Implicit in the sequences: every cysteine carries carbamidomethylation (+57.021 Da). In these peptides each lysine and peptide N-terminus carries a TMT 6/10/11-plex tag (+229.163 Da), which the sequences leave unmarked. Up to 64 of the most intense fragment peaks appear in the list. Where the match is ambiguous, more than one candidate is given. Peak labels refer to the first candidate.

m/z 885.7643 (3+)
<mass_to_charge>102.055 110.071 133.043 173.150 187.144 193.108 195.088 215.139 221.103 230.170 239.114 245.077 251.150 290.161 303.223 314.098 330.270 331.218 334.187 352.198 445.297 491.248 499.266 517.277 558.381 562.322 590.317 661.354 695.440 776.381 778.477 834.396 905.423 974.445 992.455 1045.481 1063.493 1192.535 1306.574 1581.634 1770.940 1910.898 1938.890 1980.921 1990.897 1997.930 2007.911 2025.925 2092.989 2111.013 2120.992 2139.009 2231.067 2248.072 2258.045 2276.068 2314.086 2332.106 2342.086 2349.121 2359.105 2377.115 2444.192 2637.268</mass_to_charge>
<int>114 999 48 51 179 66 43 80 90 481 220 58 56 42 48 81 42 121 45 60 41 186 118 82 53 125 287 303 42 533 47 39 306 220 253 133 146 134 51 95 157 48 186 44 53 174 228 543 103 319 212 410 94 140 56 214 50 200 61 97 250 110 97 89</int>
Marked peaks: [(517.277, "y(4)"), (331.218, "b(1)"), (491.248, "b(2)"), (590.317, "b(3)"), (661.354, "b(4)"), (776.381, "b(5)"), (905.423, "b(6)"), (992.455, "b(7)"), (1063.493, "b(8)"), (1192.535, "b(9)"), (1306.574, "b(10)"), (1581.634, "b(12)"), (1938.890, "b(13)"), (2025.925, "b(14)"), (2139.009, "b(15)"), (2276.068, "b(16)"), (2377.115, "b(17)"), (499.266, "y(4)-H2O"), (974.445, "b(7)-H2O"), (1045.481, "b(8)-H2O"), (2007.911, "b(14)-H2O"), (2120.992, "b(15)-H2O"), (2258.045, "b(16)-H2O"), (2359.105, "b(17)-H2O"), (303.223, "a(1)"), (562.322, "a(3)"), (1910.898, "a(13)"), (1997.930, "a(14)"), (2111.013, "a(15)"), (2248.072, "a(16)"), (2349.121, "a(17)"), (187.144, "internal TL-CO"), (215.139, "internal TL"), (221.103, "internal HT-H2O"), (239.114, "internal HT"), (245.077, "internal DE"), (251.150, "internal LH"), (334.187, "internal LHT-H2O"), (352.198, "internal LHT"), (445.297, "internal KS"), (558.381, "internal KSL"), (695.440, "internal KSLH"), (102.055, "E immonium"), (110.071, "H immonium"), (133.043, "C(cam) immonium"), (230.170, "cleaved tag")]
Best hit: TCVADESAENCDKSLHTLF
Match probability: 99%
Modified residues: only the fixed ones
Chemical formula: C106[13C]8H181N27[15N]2O39S2
Precursor mass error: -0.4 ppm
Intensity explained: 86%
Bonds covered: 16 of 18
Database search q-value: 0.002
Protein match: Albumin (ALB, P02768)
Residues: 76-94
Protein's organism: Homo sapiens
Observed mass: 2654.271 Da

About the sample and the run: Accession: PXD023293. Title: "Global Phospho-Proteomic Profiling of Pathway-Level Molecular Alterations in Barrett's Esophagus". The sample derives from Homo sapiens. Experimental condition: material: esophageal biopsy; multiplexed: Barrett's esophagus, paired adjacent normal and non-Barrett's control biopsies. Digestion: trypsin. MS/MS acquired on Q Exactive HF-X. Where isotope peaks gave a fragment's charge, it was converted to its singly charged m/z.